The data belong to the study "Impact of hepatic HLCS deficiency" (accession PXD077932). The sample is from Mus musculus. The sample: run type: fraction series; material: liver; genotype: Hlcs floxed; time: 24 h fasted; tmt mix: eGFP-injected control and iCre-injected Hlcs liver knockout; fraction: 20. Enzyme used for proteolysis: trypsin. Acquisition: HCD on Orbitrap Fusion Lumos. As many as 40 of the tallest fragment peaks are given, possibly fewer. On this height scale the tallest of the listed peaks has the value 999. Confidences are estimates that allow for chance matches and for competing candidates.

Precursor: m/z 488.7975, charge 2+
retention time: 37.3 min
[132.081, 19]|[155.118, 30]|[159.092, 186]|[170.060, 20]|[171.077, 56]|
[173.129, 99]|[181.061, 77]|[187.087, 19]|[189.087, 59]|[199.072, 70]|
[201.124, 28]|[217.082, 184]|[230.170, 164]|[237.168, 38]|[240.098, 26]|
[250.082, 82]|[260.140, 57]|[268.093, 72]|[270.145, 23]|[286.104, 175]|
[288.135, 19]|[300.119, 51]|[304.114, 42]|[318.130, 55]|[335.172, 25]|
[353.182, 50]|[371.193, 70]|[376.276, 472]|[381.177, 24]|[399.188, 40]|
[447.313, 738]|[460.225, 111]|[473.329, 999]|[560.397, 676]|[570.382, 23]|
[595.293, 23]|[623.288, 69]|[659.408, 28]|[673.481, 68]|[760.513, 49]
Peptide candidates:
* ESSILAK(tmt) (very strong)
Formula: C40[13C]4H78N9[15N]O14
Monoisotopic mass: 975.5804 Da
Explained intensity: 56%
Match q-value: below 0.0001
Stretches of unproven order: E1-S2
Labelled peaks:
  376.276 y(1)
  447.313 y(2)
  560.397 y(3)
  673.481 y(4)
  760.513 y(5)
  217.082 b(2)
  304.114 b(3)
  199.072 b(2)-H2O
  286.104 b(3)-H2O
  399.188 b(4)-H2O
  189.087 a(2)
  173.129 int SI-CO
  201.124 int SI
  230.170 whole tag